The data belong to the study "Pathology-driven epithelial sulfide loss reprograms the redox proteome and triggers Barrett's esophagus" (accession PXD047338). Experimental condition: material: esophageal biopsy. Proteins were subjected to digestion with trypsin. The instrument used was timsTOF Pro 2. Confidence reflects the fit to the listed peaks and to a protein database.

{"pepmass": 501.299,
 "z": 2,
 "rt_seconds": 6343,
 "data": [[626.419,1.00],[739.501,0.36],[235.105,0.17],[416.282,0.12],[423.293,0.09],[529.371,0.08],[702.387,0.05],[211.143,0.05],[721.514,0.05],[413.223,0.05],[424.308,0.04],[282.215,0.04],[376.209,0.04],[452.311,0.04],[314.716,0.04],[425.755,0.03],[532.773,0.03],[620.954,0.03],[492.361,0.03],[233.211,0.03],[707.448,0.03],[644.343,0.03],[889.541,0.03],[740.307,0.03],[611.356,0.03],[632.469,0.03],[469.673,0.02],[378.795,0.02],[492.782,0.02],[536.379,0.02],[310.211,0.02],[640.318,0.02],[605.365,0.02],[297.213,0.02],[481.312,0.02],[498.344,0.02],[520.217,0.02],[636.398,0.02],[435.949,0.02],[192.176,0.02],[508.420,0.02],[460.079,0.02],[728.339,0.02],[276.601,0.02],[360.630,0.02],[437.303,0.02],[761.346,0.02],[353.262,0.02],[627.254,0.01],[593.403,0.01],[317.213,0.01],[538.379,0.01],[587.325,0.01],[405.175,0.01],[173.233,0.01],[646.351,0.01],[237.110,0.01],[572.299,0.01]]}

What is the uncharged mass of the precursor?
Multiplying (m/z − 1.00728) by 2 gives a neutral mass of 1000.583 Da.

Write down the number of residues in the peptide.
A total of 9 residues.

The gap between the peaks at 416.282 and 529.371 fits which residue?
Gap: 113.089 | Match: leucine or isoleucine (L/I) | Residue mass: 113.084

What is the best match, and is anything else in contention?
DFLPLVLGK
Confidence: confident

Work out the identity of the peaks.
211.14 [internal LP] | 235.11 [a2] | 310.21 [internal PLV] | 317.21 [y3] | 416.28 [y4] | 423.29 [internal LPLV] | 492.78 [parent-NH3++] | 529.37 [y5] | 626.42 [y6] | 739.50 [y7]

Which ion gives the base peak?
You are looking at y6 at m/z 626.419, which corresponds to the last 6 residues (PLVLGK), charge 1+.